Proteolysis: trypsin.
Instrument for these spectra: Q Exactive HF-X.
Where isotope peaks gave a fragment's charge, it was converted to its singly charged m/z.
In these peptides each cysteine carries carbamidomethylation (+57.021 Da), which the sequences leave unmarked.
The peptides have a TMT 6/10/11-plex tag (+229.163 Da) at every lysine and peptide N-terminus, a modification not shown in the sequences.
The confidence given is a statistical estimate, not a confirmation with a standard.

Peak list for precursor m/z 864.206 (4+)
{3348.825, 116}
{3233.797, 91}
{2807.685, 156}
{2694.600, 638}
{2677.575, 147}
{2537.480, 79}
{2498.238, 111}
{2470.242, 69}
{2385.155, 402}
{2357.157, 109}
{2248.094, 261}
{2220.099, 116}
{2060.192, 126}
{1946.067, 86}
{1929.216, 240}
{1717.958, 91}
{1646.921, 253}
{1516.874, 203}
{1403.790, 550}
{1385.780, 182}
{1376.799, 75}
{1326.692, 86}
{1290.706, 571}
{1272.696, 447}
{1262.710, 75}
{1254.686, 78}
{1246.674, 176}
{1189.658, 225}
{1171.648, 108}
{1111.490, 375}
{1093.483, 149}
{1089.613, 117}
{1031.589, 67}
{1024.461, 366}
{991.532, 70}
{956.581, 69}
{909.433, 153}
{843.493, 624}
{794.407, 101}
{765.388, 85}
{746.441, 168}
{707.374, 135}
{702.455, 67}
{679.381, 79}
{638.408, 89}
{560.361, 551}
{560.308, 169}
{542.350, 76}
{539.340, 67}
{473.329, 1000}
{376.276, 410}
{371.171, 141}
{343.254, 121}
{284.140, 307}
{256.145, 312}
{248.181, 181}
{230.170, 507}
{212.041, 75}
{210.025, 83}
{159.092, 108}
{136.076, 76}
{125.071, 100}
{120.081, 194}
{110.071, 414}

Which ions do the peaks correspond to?
376.276: y1 +K
473.329: y2 +P
560.361: y3 +S
746.441: y4 +W
843.493: y5 +P
956.581: y6 +L
2060.192: y16
343.254: b1 +L
560.308: b3 +GC
707.374: b4 +F
794.407: b5 +S
909.433: b6 +D
1024.461: b7 +D
1111.490: b8 +S
2248.094: b18
2385.155: b19 +H
2498.238: b20 +I
542.350: y3-H2O
1093.483: b8-H2O
679.381: a4
2220.099: a18
2357.157: a19
2470.242: a20
256.145: internal PW-CO
284.140: internal PW
371.171: internal SPW
110.071: immonium H
120.081: immonium F
159.092: immonium W
230.170: intact tag

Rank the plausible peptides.
LGCFSDDSPWSGITERPLHILPWSPK (99%)

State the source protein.
Pancreatic triacylglycerol lipase (PNLIP, P16233), residues 24 to 49.

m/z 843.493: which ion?
The ion observed at m/z 843.493 is y5. It represents the last 5 residues (PWSPK), charge 1+.